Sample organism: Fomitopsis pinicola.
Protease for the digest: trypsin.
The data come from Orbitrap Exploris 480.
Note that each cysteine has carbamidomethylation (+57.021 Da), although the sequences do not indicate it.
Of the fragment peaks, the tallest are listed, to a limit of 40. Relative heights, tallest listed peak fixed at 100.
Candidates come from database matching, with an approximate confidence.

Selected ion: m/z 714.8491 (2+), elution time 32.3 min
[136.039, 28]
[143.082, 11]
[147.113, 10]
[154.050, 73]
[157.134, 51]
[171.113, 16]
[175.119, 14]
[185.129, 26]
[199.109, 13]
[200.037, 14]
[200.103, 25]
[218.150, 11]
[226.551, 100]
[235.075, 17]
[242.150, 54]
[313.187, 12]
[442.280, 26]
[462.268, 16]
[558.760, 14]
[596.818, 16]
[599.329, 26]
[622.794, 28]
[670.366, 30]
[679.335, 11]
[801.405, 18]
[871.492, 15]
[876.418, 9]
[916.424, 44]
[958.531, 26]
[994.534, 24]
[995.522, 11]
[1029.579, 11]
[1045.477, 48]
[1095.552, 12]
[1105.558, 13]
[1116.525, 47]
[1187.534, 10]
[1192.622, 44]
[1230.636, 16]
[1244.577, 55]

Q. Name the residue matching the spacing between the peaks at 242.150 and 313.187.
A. The match is alanine (A): gap 71.037, residue mass 71.037.

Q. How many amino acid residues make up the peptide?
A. Residues: 14.

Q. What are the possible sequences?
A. ALGAAEDMAHSSLR [0.99]

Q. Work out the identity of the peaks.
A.
- 175.119: y1
- 462.268: y4
- 599.329: y5
- 670.366: y6
- 801.405: y7
- 1045.477: y9
- 558.760: y10++
- 1244.577: y12
- 622.794: y12++
- 679.335: y13++
- 185.129: b2
- 242.150: b3
- 313.187: b4
- 157.134: a2
- 143.082: int AA
- 171.113: int LG
- 200.103: int GAA

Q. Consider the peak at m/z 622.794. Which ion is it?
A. That's y12++ at m/z 622.794, in other words the last 12 residues (GAAEDMAHSSLR), charge 2+.